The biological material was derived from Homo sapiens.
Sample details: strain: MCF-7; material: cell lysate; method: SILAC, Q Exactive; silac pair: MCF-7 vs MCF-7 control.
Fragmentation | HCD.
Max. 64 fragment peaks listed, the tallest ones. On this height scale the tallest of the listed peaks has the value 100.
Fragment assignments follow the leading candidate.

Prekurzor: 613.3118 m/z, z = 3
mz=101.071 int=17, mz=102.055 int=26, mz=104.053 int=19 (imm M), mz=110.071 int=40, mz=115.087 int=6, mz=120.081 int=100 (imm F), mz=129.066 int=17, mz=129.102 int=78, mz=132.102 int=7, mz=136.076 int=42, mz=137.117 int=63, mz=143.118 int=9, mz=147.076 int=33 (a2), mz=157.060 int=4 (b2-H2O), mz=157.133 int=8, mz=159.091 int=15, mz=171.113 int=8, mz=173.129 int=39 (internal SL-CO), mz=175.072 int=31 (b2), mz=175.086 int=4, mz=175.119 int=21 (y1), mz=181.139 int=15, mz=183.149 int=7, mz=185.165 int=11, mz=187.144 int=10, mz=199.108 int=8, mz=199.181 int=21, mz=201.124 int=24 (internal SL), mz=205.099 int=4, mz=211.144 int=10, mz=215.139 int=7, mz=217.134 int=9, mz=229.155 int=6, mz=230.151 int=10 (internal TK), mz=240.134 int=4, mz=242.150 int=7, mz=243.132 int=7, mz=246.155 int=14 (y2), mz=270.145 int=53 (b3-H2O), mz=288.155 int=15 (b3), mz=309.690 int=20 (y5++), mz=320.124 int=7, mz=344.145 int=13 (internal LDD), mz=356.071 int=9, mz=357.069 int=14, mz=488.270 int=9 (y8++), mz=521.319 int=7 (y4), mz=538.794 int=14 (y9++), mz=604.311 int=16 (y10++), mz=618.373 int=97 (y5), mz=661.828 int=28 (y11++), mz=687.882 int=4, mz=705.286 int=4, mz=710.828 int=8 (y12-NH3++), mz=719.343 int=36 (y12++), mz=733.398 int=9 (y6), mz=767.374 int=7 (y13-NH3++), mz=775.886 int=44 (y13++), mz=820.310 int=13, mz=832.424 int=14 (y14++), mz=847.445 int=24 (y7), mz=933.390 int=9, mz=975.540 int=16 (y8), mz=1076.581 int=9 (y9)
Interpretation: SSLLDDMTKNDPFKAR (0.99)
Modifications: none
Elemental formula: C78H128N22O27S
Calculated monoisotopic mass: 1836.9040 Da
Mass error: +5.2 ppm
Matched intensity: 58%
Protein: Zyxin (ZYX, Q15942)
Protein's organism: Homo sapiens
Neutral mass: 1836.914 Da
Stretches of unproven order: F13-K14